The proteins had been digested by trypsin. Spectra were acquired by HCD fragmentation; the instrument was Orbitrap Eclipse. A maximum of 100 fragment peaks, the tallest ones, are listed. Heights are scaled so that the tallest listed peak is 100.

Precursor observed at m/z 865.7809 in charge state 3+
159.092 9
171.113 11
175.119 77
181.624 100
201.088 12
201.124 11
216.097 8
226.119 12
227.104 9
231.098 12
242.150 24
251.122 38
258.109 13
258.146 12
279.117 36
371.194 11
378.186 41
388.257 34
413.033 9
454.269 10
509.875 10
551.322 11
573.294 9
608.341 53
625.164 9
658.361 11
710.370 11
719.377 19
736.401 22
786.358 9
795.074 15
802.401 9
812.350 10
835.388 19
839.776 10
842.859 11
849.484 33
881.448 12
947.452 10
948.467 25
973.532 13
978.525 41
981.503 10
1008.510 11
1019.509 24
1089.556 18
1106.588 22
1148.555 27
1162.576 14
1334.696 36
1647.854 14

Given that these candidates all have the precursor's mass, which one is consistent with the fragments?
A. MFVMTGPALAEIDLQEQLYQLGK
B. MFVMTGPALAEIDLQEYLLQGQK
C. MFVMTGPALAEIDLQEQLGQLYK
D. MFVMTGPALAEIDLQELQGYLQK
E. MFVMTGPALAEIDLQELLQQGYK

D, that is, MFVMTGPALAEIDLQELQGYLQK.

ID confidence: very high, 99%
Fragment matches:
* 201.088 = int AE
* 226.119 = int GPA
* 242.150 = int LQ
* 251.122 = a2
* 258.109 = int QE
* 258.146 = y2-17
* 279.117 = b2
* 371.194 = int LQE
* 378.186 = b3
* 388.257 = y3
* 551.322 = y4
* 608.341 = y5
* 719.377 = y6-17
* 736.401 = y6
* 835.388 = b8
* 849.484 = y7
* 948.467 = b9
* 978.525 = y8
* 1019.509 = b10
* 1089.556 = y9-17
* 1106.588 = y9
* 1148.555 = b11
* 1334.696 = y11
* 1647.854 = y14